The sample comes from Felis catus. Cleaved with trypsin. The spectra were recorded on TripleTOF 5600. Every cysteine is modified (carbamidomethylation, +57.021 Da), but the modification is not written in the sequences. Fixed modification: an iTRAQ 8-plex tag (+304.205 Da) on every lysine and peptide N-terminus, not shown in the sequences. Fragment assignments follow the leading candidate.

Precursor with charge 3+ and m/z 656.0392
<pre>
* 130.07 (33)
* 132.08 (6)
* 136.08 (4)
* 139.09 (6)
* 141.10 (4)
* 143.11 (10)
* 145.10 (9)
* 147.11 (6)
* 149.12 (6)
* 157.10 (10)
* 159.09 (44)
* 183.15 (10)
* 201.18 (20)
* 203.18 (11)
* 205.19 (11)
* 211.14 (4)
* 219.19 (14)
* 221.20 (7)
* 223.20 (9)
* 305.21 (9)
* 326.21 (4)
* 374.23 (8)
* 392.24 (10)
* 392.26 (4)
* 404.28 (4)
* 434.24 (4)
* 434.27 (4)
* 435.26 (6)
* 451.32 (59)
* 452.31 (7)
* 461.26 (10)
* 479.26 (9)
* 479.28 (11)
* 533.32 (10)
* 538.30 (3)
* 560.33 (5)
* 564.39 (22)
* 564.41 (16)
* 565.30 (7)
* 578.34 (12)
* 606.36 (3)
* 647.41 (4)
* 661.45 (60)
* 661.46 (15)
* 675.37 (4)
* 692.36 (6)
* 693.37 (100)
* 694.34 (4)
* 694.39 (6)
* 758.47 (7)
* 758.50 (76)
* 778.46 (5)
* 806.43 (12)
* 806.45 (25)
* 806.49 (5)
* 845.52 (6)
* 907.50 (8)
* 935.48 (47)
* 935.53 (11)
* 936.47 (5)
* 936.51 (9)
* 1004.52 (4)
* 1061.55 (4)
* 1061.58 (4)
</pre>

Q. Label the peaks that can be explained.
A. 451.32 is y1+ +K; 564.41 is y2+ +L; 661.46 is y3+ +P; 758.50 is y4+ +P; 845.52 is y5+ +S; 392.24 is b1+ +S; 479.28 is b2+ +S; 578.34 is b3+ +V; 693.37 is b4+ +D; 806.45 is b5+ +L; 935.48 is b6+ +E; 461.26 is b2-H2O+; 560.33 is b3-H2O+; 675.37 is b4-H2O+; 778.46 is a5+; 907.50 is a6+; 183.15 is internal-PL-CO; 211.14 is internal-PL; 159.09 is imm(W)

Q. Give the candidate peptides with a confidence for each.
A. SSVDLEWSPPLK
Conf.: 99%
Alternatives: n/a

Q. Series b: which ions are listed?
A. b1, b2, b3, b4, b5 and b6.

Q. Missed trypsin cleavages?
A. Missed sites: 0.